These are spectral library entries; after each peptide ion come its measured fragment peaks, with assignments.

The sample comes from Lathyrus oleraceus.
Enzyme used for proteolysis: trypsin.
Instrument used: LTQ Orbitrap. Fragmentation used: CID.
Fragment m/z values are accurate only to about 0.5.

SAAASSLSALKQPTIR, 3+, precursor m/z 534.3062
-----
159.09 / 0.02 b2
185.01 / 0.01
230.12 / 0.03 b3
301.08 / 0.02 b4
371.52 / 0.01
388.16 / 0.01
475.75 / 0.04
481.87 / 0.02
486.36 / 0.04 y4
494.50 / 0.02
505.44 / 0.01
507.47 / 0.02
508.91 / 0.01
515.53 / 0.01
516.57 / 0.02
518.75 / 0.02
520.21 / 0.09
522.48 / 0.03
524.62 / 0.04
525.55 / 0.04
558.41 / 0.04 b12++
563.85 / 0.02 y10++
607.55 / 0.07 y11++
612.41 / 0.01
614.46 / 0.03 y5
645.25 / 0.01
651.08 / 0.27 y12++
665.05 / 0.02
677.39 / 0.01
686.62 / 0.27 y13++
700.90 / 0.01
713.17 / 0.06
722.12 / 1.00 y14++
-----
Confidence: 99%

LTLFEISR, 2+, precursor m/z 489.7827
-----
142.16 / 0.03
175.13 / 0.04 y1
187.12 / 0.08 a2
197.15 / 0.03 b2-H2O
215.05 / 0.13 b2
229.07 / 0.03
233.18 / 0.02
251.11 / 0.03
262.18 / 0.08 y2
265.22 / 0.03
306.71 / 0.10
310.22 / 0.14 b3-H2O
315.11 / 0.08
315.84 / 0.03
362.56 / 0.03
375.30 / 0.14 y3
382.76 / 0.14 y6++
388.81 / 0.14
404.87 / 0.10
409.72 / 0.05
418.03 / 0.02
418.84 / 0.11
443.20 / 0.08
446.56 / 0.03
447.30 / 0.06
449.98 / 0.25
455.40 / 0.02
461.54 / 0.03
462.58 / 0.03
464.87 / 0.03
471.14 / 0.04
472.23 / 0.12
475.13 / 0.11 b4
477.54 / 0.03
480.12 / 0.10
480.89 / 0.84 precursor-H2O++
503.76 / 0.04
504.42 / 0.24 y4
511.88 / 0.05
538.44 / 0.02
564.71 / 0.04
568.50 / 0.03
569.44 / 0.03
580.52 / 0.03
586.38 / 0.02 b5-H2O
604.31 / 0.05 b5
611.41 / 0.03
618.76 / 0.02
620.50 / 0.06
629.29 / 0.22
630.37 / 0.06
651.36 / 0.62 y5
652.51 / 0.04 y5 iso1
689.31 / 0.06
690.24 / 0.03
699.45 / 0.04 b6-H2O
717.50 / 0.04 b6
724.41 / 0.02
764.45 / 1.00 y6
765.54 / 0.10 y6 iso1
836.40 / 0.08
837.45 / 0.03
865.49 / 0.06 y7
875.43 / 0.03
-----
Confidence: 99%